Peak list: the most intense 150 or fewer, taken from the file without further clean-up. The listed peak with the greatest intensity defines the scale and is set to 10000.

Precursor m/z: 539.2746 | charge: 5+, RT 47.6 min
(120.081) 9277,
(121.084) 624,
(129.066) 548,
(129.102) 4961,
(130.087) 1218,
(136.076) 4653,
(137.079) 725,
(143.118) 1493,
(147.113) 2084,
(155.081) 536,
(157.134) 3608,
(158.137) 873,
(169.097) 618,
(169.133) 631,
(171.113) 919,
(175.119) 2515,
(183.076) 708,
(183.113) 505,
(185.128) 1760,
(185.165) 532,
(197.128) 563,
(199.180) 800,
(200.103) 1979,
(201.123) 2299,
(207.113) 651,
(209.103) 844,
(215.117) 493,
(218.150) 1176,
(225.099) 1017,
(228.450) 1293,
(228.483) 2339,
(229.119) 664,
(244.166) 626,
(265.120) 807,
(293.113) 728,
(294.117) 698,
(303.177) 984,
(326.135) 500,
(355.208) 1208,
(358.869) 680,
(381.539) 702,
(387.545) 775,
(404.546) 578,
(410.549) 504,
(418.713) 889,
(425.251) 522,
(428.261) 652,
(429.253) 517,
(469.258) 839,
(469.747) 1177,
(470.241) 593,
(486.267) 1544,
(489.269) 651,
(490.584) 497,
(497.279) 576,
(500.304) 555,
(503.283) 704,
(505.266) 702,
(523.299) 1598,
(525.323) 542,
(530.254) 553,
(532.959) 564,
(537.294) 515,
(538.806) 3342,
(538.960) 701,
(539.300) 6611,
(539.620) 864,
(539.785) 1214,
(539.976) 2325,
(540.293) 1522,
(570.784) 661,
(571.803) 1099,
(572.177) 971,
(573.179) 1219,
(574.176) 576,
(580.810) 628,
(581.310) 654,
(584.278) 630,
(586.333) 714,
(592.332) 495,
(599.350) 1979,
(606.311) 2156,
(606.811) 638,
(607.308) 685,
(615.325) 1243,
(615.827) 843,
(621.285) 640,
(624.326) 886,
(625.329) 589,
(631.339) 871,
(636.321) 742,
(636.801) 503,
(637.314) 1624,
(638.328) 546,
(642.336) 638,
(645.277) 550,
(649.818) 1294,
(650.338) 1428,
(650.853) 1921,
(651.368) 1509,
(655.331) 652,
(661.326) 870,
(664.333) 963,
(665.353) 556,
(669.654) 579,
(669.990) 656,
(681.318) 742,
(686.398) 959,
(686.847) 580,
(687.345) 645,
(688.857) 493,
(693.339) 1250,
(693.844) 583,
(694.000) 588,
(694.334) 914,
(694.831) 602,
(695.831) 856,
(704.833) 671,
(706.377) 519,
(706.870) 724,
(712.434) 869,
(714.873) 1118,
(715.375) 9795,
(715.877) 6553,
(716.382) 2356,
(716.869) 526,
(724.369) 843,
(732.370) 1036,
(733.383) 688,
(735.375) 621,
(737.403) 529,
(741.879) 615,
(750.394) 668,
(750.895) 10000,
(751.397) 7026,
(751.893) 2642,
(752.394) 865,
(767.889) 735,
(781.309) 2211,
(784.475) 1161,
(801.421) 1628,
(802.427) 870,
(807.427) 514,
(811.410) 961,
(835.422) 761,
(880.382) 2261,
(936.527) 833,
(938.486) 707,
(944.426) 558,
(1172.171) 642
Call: ERVTIIHSHSSFSAMAHDALFHAK
Confidence: secure, 99%
Runners-up: nothing close
Modified residues: none; Calculated monoisotopic mass: 2691.3340 Da; Error: +1.0 ppm; Share of listed intensity explained: 27%; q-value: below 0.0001; Neutral mass: 2691.337 Da
Peak assignments: 120.081 = imm F, 121.084 = imm F M+1, 129.102 = y1-H2O, 130.087 = y1-NH3, 147.113 = y1, 201.123 = y2-NH3, 218.150 = y2, 355.208 = y3, 387.545 = b10 3+, 425.251 = b7 2+, 469.258 = int ALFH, 469.747 = y8 2+, 486.267 = b4, 505.266 = y9 2+, 537.294 = b9 2+, 570.784 = y10 2+, 571.803 = b10-H2O 2+, 580.810 = b10 2+, 581.310 = b10 2+ M+1, 599.350 = b5, 606.311 = y11 2+, 606.811 = y11 2+ M+1, 607.308 = y11 2+ M+2, 615.325 = b11-H2O 2+, 615.827 = b11-H2O 2+ M+1, 624.326 = b11 2+, 649.818 = y12 2+, 669.654 = b18 3+, 669.990 = b18 3+ M+1, 686.398 = y6, 688.857 = b12-H2O 2+, 693.339 = b19 3+, 712.434 = b6, 732.370 = b13-H2O 2+, 767.889 = b14-H2O 2+, 801.421 = y7, 802.427 = y7 M+1, 936.527 = b8, 938.486 = y8

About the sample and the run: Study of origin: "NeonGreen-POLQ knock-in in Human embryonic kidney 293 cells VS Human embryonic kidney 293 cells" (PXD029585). Organism: Homo sapiens. The sample: strain: HEK-293T; material: nuclear extract; extract: mNeonGreen-Trap immunoprecipitation. The digestion used trypsin. Spectra were acquired by HCD fragmentation; the instrument was Orbitrap Exploris 480.